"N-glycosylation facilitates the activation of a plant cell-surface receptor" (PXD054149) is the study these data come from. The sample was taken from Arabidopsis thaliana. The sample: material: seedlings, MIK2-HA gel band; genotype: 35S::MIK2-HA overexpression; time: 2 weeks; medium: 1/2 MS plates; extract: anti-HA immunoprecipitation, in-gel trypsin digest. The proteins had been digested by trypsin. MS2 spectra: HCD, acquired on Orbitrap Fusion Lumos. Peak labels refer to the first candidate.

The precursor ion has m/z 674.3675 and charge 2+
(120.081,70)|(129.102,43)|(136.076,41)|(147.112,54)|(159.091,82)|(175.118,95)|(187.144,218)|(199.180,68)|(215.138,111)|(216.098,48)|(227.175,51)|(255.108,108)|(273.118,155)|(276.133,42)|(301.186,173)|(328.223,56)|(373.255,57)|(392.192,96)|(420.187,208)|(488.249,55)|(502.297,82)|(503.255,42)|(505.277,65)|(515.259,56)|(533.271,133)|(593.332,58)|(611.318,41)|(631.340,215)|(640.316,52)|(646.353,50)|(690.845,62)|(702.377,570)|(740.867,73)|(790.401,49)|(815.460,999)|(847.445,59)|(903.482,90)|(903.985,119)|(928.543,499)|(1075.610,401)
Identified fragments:
175.12 y1 +R
373.26 y3 +VV
502.30 y4 +E
631.34 y5 +E
702.38 y6 +A
815.46 y7 +L
928.54 y8 +I
1075.61 y9 +F
273.12 b3 +GSQ
420.19 b4 +F
533.27 b5 +I
646.35 b6 +L
593.33 y10-18(2+)
255.11 b3-18
515.26 b5-18
392.19 a4
505.28 a5
199.18 internal IL-28
216.10 internal SQ
227.18 internal IL
276.13 internal QF
120.08 F immonium
Hits:
  GSQFILAEEVVR | 0.99
Precursor error: +0.8 ppm | Matched intensity: 74% | Cleavages seen: 8 of 11 | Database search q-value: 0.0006 | Neutral mass: 1346.720 Da | Stretches of unproven order: G1-Q3